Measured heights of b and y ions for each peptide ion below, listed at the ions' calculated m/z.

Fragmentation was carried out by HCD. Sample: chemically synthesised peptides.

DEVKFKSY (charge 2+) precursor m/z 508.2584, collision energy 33
	182.081 = 47 = y1
	245.077 = 100 = b2
	269.113 = 35 = y2
	336.689 = 6 = y5++
	344.145 = 12 = b3
	386.224 = 24 = y6++
	397.208 = 22 = y3
	417.721 = 13 = b7++
	450.745 = 7 = y7++
	472.240 = 6 = b4
	544.277 = 32 = y4
	619.309 = 20 = b5
	672.372 = 52 = y5
	747.404 = 8 = b6
	771.440 = 28 = y6
	834.436 = 6 = b7
	900.483 = 1 = y7

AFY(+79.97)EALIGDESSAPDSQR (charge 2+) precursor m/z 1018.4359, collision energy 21
	175.119 = 4 = y1
	390.210 = 4 = y3
	462.142 = 5 = b3
	591.185 = 4 = b4
	602.289 = 41 = y5
	662.222 = 21 = b5
	673.326 = 11 = y6
	760.358 = 9 = y7
	775.306 = 41 = b6
	847.390 = 13 = y8
	888.390 = 49 = b7
	945.412 = 4 = b8
	976.433 = 9 = y9
	1148.481 = 100 = y11
	1189.481 = 5 = b10
	1261.566 = 25 = y12
	1374.650 = 10 = y13
	1434.583 = 14 = b13
	1445.687 = 4 = y14

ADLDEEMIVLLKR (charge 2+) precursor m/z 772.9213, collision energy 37
	175.119 = 67 = y1
	187.071 = 33 = b2
	300.155 = 14 = b3
	303.214 = 23 = y2
	371.271 = 2 = y6++
	415.182 = 18 = b4
	416.298 = 35 = y3
	436.791 = 3 = y7++
	529.382 = 58 = y4
	544.225 = 6 = b5
	565.834 = 2 = y9++
	623.347 = 3 = y10++
	628.450 = 94 = y5
	673.268 = 10 = b6
	679.889 = 2 = y11++
	741.535 = 88 = y6
	804.308 = 5 = b7
	872.575 = 100 = y7
	917.392 = 2 = b8
	1001.618 = 82 = y8
	1130.660 = 61 = y9
	1245.687 = 68 = y10
	1358.771 = 7 = y11

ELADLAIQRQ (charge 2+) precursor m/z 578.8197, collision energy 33
	243.134 = 24 = b2
	303.178 = 15 = y2
	429.198 = 11 = b4
	431.236 = 34 = y3
	514.298 = 4 = y9++
	544.320 = 49 = y4
	615.357 = 100 = y5
	728.441 = 46 = y6
	843.468 = 49 = y7
	914.505 = 81 = y8

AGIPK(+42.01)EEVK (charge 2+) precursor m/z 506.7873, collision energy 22
	147.113 = 1 = y1
	242.150 = 17 = b3
	246.181 = 2 = y2
	386.216 = 100 = y6++
	442.758 = 11 = y7++
	674.372 = 2 = y5
	771.425 = 79 = y6
	866.462 = 1 = b8

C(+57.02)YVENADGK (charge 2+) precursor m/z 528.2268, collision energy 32
	147.113 = 4 = y1
	204.134 = 28 = y2
	319.161 = 16 = y3
	324.101 = 39 = b2
	390.198 = 11 = y4
	423.170 = 14 = b3
	504.241 = 24 = y5
	552.212 = 2 = b4
	633.284 = 52 = y6
	732.352 = 100 = y7
	895.416 = 16 = y8

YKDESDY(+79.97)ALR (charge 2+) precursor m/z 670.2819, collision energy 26
	175.119 = 8 = y1
	292.166 = 37 = b2
	359.240 = 2 = y3
	407.193 = 13 = b3
	536.235 = 8 = b4
	588.750 = 40 = y9++
	602.270 = 14 = y4
	623.267 = 3 = b5
	717.297 = 8 = y5
	738.294 = 9 = b6
	804.329 = 28 = y6
	933.371 = 16 = y7
	1048.398 = 100 = y8
	1052.361 = 2 = b8
	1165.445 = 4 = b9

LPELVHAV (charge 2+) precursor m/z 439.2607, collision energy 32
	118.086 = 7 = y1
	189.123 = 15 = y2
	211.144 = 10 = b2
	326.182 = 49 = y3
	340.187 = 22 = b3
	345.203 = 6 = b6++
	382.719 = 100 = y7++
	425.251 = 11 = y4
	453.271 = 2 = b4
	538.335 = 19 = y5
	552.339 = 3 = b5
	667.377 = 32 = y6
	689.398 = 2 = b6
	764.430 = 22 = y7

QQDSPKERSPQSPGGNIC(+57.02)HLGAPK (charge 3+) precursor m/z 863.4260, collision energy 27
	244.166 = 100 = y2
	257.124 = 25 = b2
	372.224 = 50 = y4
	610.814 = 50 = y12++
	1065.547 = 100 = y20++
	1066.546 = 50 = y10
	1109.063 = 75 = y21++
	1166.577 = 75 = y22++
	1173.056 = 75 = b22++
	1220.620 = 50 = y12

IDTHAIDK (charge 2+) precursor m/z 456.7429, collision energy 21
	147.113 = 22 = y1
	229.118 = 44 = b2
	262.140 = 14 = y2
	292.164 = 3 = y5++
	330.166 = 7 = b3
	342.687 = 100 = y6++
	375.224 = 7 = y3
	383.690 = 1 = b7++
	400.201 = 44 = y7++
	446.261 = 20 = y4
	467.225 = 9 = b4
	538.262 = 17 = b5
	583.320 = 23 = y5
	651.346 = 11 = b6
	684.367 = 65 = y6
	766.373 = 29 = b7
	799.394 = 66 = y7

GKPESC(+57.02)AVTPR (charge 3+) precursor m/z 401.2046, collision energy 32
	175.119 = 41 = y1
	186.124 = 27 = b2
	187.113 = 3 = y3++
	236.648 = 2 = y4++
	272.172 = 49 = y2
	283.176 = 5 = b3
	330.145 = 3 = b6++
	373.219 = 100 = y3
	412.219 = 6 = b4
	472.288 = 90 = y4
	499.251 = 5 = b5
	543.325 = 49 = y5
	659.282 = 11 = b6
	703.356 = 6 = y6
	730.319 = 17 = b7
	790.388 = 14 = y7
	919.430 = 7 = y8

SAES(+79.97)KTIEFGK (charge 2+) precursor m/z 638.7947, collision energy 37
	147.113 = 83 = y1
	159.076 = 47 = b2
	204.134 = 100 = y2
	288.119 = 10 = b3
	351.203 = 78 = y3
	480.245 = 36 = y4
	593.329 = 23 = y5
	694.377 = 43 = y6
	822.472 = 10 = y7